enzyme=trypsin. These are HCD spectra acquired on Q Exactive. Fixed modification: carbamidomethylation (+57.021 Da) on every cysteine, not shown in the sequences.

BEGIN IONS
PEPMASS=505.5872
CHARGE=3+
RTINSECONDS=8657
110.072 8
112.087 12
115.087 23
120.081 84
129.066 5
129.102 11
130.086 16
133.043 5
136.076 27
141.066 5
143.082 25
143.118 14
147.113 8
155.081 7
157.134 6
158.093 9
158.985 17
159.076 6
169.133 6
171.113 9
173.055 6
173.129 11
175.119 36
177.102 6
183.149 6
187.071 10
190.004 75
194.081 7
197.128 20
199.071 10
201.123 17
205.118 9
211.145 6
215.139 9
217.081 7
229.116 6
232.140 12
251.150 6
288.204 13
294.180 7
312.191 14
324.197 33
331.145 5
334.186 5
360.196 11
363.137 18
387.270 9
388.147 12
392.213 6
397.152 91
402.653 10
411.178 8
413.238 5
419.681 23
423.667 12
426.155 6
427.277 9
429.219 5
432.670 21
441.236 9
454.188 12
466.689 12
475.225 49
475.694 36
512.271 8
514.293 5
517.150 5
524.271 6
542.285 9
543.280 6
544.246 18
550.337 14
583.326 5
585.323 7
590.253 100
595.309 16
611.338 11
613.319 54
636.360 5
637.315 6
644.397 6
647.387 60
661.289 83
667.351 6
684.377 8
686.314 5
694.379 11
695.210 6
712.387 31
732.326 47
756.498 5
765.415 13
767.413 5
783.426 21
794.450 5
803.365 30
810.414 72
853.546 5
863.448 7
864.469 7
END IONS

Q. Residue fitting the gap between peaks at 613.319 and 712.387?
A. The observed gap, 99.068, agrees with the residue mass of valine (V), 99.068.

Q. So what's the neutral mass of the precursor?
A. A neutral mass of 1513.740 Da follows from (m/z − 1.00728) × 3.

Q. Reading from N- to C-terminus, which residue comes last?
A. Arginine (R).

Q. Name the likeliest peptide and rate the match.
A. TPLTEAVAAADS(fo)QGR (0.90)

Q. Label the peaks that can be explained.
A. 175.119 (y1), 232.140 (y2), 360.196 (y3), 475.225 (y4), 590.253 (y5), 661.289 (y6), 331.145 (y6 2+), 732.326 (y7), 803.365 (y8), 312.191 (b3), 413.238 (b4), 542.285 (b5), 613.319 (b6), 712.387 (b7), 783.426 (b8), 158.093 (y1-NH3), 294.180 (b3-H2O), 524.271 (b5-H2O), 595.309 (b6-H2O), 694.379 (b7-H2O), 765.415 (b8-H2O), 171.113 (a2), 585.323 (a6), 441.236 (int PLTE), 512.271 (int PLTEA), 611.338 (int PLTEAV), 112.087 (R-NH3 immonium)

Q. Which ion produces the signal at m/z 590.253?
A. m/z 590.253 is identified as y5, representing the last 5 residues (DSQGR), charge 1+.

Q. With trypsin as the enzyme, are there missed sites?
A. No site was missed.